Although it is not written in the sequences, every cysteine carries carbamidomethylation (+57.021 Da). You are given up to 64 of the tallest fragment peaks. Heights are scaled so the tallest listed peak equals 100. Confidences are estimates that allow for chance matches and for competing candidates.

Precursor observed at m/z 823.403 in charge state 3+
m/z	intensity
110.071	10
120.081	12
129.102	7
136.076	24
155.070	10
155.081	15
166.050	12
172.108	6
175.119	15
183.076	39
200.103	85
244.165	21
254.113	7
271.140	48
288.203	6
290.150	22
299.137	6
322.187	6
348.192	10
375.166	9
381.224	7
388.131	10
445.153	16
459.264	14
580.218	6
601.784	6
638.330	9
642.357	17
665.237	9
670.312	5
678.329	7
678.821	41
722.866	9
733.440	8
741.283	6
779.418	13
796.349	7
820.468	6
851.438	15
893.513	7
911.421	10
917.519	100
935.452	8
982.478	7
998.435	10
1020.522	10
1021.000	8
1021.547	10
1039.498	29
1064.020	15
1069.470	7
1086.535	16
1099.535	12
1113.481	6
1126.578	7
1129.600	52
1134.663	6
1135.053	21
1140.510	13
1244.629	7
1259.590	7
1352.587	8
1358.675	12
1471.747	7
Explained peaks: {"y1 +R": 175.119, "y2 +F": 322.187, "y6": 733.440, "y7 +S": 820.468, "y8 +P": 917.519, "y8(2+)": 459.264, "y10 +PD": 1129.600, "y11 +D": 1244.629, "y12 +N": 1358.675, "y13 +L": 1471.747, "y16(2+) +CTH": 935.452, "y19(2+) +SGI": 1064.020, "y20(2+) +A": 1099.535, "y21(2+) +A": 1135.053, "b2 +AQ": 200.103, "b3 +A": 271.140, "b13(2+)": 670.312, "b2-17": 183.076, "b3-17": 254.113, "a2": 172.108, "imm(H)": 110.071, "imm(F)": 120.081}
Peptide: AQAASGICTHLNDPDPSGQLLFR
Probability correct: 99%
Modified residues: only the fixed ones
Monoisotopic mass: 2467.1914 Da
Backbone bonds with an ion: 13 of 22
Protein match: Cilia- and flagella-associated protein 69 (CFAP69, A5D8W1)
Protein positions: 237-259
Species: Homo sapiens
Observed mass: 2467.187 Da
Stretches of unproven order: A1-Q2, S5-I7, C8-H10, P14-D15, G18-L21

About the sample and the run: The origin of the sample is Homo sapiens. Cleavage enzyme: trypsin. Acquired with HCD fragmentation.